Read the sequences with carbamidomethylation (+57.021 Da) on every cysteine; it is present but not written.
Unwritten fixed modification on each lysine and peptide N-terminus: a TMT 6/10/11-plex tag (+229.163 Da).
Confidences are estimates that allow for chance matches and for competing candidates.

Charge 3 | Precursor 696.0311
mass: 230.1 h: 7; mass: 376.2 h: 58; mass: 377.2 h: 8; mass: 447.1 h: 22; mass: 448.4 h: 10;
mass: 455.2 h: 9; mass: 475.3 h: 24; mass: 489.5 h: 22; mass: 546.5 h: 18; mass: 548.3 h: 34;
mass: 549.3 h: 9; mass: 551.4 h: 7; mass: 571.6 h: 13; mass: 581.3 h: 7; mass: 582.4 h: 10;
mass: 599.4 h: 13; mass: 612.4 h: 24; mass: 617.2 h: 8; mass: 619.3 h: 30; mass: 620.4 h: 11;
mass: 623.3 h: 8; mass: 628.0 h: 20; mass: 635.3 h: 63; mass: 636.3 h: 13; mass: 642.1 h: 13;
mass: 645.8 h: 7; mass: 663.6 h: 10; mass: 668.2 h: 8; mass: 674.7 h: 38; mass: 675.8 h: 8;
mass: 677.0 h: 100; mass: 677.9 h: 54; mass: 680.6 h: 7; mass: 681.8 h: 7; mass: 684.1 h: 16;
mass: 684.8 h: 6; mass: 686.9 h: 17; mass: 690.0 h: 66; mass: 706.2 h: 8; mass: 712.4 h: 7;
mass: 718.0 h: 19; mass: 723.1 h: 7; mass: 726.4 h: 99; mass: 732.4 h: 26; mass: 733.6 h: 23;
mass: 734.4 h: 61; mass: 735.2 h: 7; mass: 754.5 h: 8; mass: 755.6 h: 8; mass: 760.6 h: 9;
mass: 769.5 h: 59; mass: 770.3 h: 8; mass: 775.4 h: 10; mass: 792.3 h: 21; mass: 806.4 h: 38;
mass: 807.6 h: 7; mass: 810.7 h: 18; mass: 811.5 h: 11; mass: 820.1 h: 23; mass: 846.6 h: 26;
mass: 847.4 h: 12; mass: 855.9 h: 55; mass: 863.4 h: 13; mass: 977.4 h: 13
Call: HCDPIGSLNEVCVK (0.99)
Elemental formula: C83[13C]8H150N22[15N]2O27S2; Calculated mass: 2085.0753 Da; Bonds covered: 9 of 13; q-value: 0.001; Source protein: Laminin subunit alpha-2 (LAMA2, P24043); Residues: 415-428; Taxon: Homo sapiens; Precursor neutral mass: 2085.071 Da; Cleavage: one end was not made by the enzyme; Residues whose order the peaks leave open: H1-D3, I5-G6, S7-L8
Labelled peaks: 376.2: y1; 377.2: y1 13C; 455.2: b6++; 475.3: y2; 612.4: b9++; 635.3: y3; 636.3: y3 13C; 642.1: b3; 674.7: y10++; 677.0: b10++; 690.0: precursor-H2O+++; 723.1: y11++; 726.4: b11++; 734.4: y4; 735.2: y4 13C; 806.4: b12++; 855.9: b13++; 863.4: y5; 977.4: y6

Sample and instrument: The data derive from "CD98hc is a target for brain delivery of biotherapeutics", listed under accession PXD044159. organism=Homo sapiens. The peptides result from digestion with trypsin. Instrument: Orbitrap Fusion (fragmentation by CID). Expect fragment mass errors of up to 0.5 m/z.